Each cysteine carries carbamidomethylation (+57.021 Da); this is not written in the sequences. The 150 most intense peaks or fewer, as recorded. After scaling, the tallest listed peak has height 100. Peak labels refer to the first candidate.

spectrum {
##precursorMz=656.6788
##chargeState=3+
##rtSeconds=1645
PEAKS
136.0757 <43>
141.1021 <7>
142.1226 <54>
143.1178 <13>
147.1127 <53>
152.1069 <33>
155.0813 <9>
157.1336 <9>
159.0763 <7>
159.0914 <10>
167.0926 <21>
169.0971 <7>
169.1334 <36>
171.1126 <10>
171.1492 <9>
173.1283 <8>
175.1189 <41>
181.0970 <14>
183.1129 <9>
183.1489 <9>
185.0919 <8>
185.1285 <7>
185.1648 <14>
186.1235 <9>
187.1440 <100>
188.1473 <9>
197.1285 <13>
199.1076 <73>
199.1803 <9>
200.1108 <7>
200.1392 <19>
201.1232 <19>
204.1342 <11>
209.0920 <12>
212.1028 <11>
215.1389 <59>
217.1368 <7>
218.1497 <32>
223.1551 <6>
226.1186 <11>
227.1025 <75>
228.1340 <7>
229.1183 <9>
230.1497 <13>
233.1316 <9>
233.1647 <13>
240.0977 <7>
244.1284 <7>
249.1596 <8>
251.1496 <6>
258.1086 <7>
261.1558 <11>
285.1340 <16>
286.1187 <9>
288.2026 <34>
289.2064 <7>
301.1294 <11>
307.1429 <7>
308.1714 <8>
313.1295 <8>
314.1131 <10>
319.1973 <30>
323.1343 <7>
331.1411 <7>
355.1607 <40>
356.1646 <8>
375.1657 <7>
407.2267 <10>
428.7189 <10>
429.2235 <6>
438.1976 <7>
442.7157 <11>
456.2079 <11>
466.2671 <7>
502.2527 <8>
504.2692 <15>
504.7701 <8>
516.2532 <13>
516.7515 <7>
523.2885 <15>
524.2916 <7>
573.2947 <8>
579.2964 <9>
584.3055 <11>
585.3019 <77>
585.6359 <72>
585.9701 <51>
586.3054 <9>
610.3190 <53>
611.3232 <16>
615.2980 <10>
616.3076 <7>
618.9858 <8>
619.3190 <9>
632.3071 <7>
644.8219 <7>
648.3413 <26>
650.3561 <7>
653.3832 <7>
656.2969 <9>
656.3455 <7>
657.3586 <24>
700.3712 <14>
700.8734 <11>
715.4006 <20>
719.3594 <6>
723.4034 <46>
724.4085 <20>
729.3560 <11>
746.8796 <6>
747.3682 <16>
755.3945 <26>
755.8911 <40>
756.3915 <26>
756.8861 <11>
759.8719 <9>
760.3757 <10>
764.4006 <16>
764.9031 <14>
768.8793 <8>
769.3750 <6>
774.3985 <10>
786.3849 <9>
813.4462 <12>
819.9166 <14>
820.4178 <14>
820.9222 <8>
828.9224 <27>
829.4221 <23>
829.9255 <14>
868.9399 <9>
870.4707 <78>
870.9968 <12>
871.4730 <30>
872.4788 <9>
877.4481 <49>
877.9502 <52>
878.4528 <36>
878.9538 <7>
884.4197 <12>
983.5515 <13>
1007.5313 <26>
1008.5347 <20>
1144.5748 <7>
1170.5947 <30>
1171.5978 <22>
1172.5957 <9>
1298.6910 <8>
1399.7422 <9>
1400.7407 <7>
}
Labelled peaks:
Imm-Y: 136.08
y1: 147.11
internal-TP-CO: 171.11
internal-TP-H2O: 181.10
a2: 187.14
a2 M+1: 188.15
b2-H2O: 197.13
internal-TP: 199.11
internal-TP M+1: 200.11
y2-H2O: 200.14
y2-NH3: 201.12
internal-PE-H2O: 209.09
b2: 215.14
y2: 218.15
internal-PE: 227.10
internal-TK: 230.15
internal-EQ-H2O: 240.10
internal-EQ: 258.11
internal-HF: 285.13
internal-YH: 301.13
y3: 319.20
internal-PEQ: 355.16
internal-PEQ M+1: 356.16
internal-KYH: 429.22
internal-TPEQ: 456.21
y4: 466.27
y9++: 504.27
y9++ M+1: 504.77
y5: 523.29
y5 M+1: 524.29
internal-PEQTK: 584.31
y15+++: 585.30
y15+++ M+1: 585.64
y15+++ M+2: 585.97
y15+++ M+3: 586.31
y6: 610.32
y6 M+1: 611.32
y16+++: 618.99
y16+++ M+1: 619.32
y12++: 700.37
y12++ M+1: 700.87
y7: 723.40
y7 M+1: 724.41
internal-PEQTKY: 747.37
y13-H2O++: 755.39
y13-NH3++: 755.89
y13-NH3++ M+1: 756.39
y13-NH3++ M+2: 756.89
y13++: 764.40
y13++ M+1: 764.90
y14-H2O++: 819.92
y14-H2O++ M+1: 820.42
y14-H2O++ M+2: 820.92
y14++: 828.92
y14++ M+1: 829.42
y14++ M+2: 829.93
y15-NH3++: 868.94
y8: 870.47
y8 M+1: 871.47
y8 M+2: 872.48
y15++: 877.45
y15++ M+1: 877.95
y15++ M+2: 878.45
y15++ M+3: 878.95
y9: 1007.53
y9 M+1: 1008.53
y10: 1170.59
y10 M+1: 1171.60
y10 M+2: 1172.60
y11: 1298.69
y12: 1399.74
y12 M+1: 1400.74
Best candidate: LTPEQTKYHFLSGFTAK [99%]
Modified residues: none
Calculated mass: 1967.0153 Da
Error: -0.4 ppm
Backbone bonds with an ion: 16 of 16
Protein match: Phosphoenolpyruvate carboxykinase (ATP) (pckA, B6EGP7)
Observed mass: 1967.015 Da

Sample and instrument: The sample under study is from Aliivibrio salmonicida LFI1238. The study tests whether the fish pathogen Aliivibrio salmonicida LFI1238 can degrade and use chitin despite gene decay in its chitinolytic pathway. Proteomics was done on cultures grown on beta-chitin as the sole carbon source, split into supernatant, cell pellet and substrate-bound fractions, to detect the chitinase and lytic polysaccharide monooxygenases. The sample: strain: LFI1238; medium: minimal medium with 1% beta-chitin as sole carbon source; time: mid-exponential phase. Protease: trypsin. Instrument and fragmentation method: Q Exactive, HCD.